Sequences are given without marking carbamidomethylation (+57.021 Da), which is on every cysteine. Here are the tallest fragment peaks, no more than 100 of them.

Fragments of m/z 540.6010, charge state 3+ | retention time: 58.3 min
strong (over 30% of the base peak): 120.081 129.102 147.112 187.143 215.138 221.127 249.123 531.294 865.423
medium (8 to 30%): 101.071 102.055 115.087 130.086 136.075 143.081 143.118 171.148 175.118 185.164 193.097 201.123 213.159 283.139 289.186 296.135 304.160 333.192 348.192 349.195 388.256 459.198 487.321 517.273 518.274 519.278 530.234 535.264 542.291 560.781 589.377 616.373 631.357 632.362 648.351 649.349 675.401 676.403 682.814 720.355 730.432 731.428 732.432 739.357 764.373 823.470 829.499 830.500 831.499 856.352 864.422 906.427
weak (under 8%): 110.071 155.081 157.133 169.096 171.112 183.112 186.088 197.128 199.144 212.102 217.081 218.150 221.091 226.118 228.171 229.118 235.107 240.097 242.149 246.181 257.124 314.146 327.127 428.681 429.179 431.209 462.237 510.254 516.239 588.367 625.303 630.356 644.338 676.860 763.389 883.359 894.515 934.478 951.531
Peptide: AALDETLNSKDEWK - 0.90
Mods: none
Calculated mass: 1618.7839 Da
Share of listed intensity explained: 14%
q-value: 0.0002
Protein: GIY-YIG domain-containing protein (AXG93_441s1120, A0A176W407)
Location: 268-281
Species: Marchantia polymorpha
Neutral mass: 1618.781 Da
Order taken from the database: N8-D11
Ions assigned: 129.102 = y1-18, 147.112 = y1, 115.087 = a2, 682.814 = y11^2+, 130.086 = y1-17, 143.081 = b2, 102.055 = immonium E, 906.427 = y7, 333.192 = y2, 560.781 = y9^2+, 739.357 = y12^2+, 625.303 = y10^2+, 462.237 = y3, 510.254 = y8^2+, 228.171 = a3
Probably mixed in: ASHYAPNDFEVAAVK (3+, m/z 540.27): 246.181 = y2, 296.135 = b3, 388.256 = y4, 459.198 = b4, 487.321 = y5, 530.234 = b5, 856.352 = b8

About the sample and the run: Species sampled: Marchantia polymorpha. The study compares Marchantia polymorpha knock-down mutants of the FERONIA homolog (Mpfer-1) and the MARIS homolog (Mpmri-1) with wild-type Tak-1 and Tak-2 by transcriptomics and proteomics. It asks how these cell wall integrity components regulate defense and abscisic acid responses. Recorded for this sample: run type: fraction series; material: thallus with rhizoids; pooled conditions: Tak-1, Tak-2, Mpfer-1, Mpmri-1; extract: strong cation exchange fractionation; fraction: SCX fraction 7. The digest was prepared with trypsin. Note that the data were acquired on Q Exactive Plus with HCD fragmentation.